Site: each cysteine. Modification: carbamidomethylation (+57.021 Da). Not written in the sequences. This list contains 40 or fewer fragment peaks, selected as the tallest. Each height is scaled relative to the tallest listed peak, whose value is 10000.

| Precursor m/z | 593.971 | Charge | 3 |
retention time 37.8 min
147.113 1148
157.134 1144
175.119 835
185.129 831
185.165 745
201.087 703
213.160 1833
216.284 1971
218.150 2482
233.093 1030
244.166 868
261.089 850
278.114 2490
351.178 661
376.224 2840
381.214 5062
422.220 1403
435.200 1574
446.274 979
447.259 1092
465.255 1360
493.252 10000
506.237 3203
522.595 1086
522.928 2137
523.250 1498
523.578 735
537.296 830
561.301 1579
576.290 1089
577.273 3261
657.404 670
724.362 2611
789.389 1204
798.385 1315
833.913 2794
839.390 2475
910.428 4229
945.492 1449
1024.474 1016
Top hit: IAEQEHTQADLQQLR (high)
Modified residues: none
Elemental formula: C74H122N24O27
Monoisotopic mass: 1778.8911 Da
Intensity explained: 12%
Backbone bonds with an ion: 4 of 14
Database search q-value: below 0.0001
Precursor neutral mass: 1778.891 Da
Fragment annotation: 157.134 a2, 175.119 y1, 185.129 b2, 657.404 y5, 789.389 y13-H2O²⁺, 798.385 y13²⁺, 833.913 y14²⁺
Likely co-fragmented peptide: YNADYDLSAR, 2+, precursor 594.27. Ions: 278.114 b2, 446.274 y4, 561.301 y5, 724.362 y6, 839.390 y7, 910.428 y8, 1024.474 y9

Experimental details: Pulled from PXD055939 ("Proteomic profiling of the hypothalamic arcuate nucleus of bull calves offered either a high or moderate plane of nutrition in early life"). The analysed material came from Bos taurus. Conditions of this sample: material: hypothalamic arcuate nucleus. Proteolysis: trypsin. Fragmentation by HCD; spectra measured on Q Exactive HF.